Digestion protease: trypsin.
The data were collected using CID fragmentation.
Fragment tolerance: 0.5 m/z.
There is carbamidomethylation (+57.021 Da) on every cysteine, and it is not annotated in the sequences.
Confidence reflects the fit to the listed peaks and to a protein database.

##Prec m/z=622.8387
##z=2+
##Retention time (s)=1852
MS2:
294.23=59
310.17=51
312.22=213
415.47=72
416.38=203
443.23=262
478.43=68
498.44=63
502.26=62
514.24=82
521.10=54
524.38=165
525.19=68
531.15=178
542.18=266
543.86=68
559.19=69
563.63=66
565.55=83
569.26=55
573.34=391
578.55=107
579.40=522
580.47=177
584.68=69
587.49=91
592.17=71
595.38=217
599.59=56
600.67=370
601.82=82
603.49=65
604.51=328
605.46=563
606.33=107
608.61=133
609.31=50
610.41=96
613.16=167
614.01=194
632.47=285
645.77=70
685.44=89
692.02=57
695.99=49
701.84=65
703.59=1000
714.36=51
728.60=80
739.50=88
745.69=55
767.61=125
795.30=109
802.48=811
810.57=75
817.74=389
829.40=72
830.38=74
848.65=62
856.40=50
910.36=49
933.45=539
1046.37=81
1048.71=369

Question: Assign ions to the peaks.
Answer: 416.38 -> y4; 531.15 -> y5; 632.47 -> y6; 703.59 -> y7; 802.48 -> y8; 933.45 -> y9; 1046.37 -> y10; 312.22 -> b3; 443.23 -> b4; 542.18 -> b5; 613.16 -> b6; 714.36 -> b7; 829.40 -> b8; 685.44 -> y7-H2O; 294.23 -> b3-H2O; 524.38 -> b5-H2O; 595.38 -> b6-H2O; 910.36 -> b9-H2O; 514.24 -> a5 or y5-NH3; 614.01 -> precursor-H2O²⁺; 525.19 -> b5-H2O iso1

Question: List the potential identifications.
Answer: TPIMVATDVAAR
Reliability: 0.99

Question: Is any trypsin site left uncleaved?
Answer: The peptide contains none.

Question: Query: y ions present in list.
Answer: y4, y5, y6, y7, y8, y9 and y10.

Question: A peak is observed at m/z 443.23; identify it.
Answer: Assignment for m/z 443.23: b4, i.e. the first 4 residues (TPIM), charge 1+.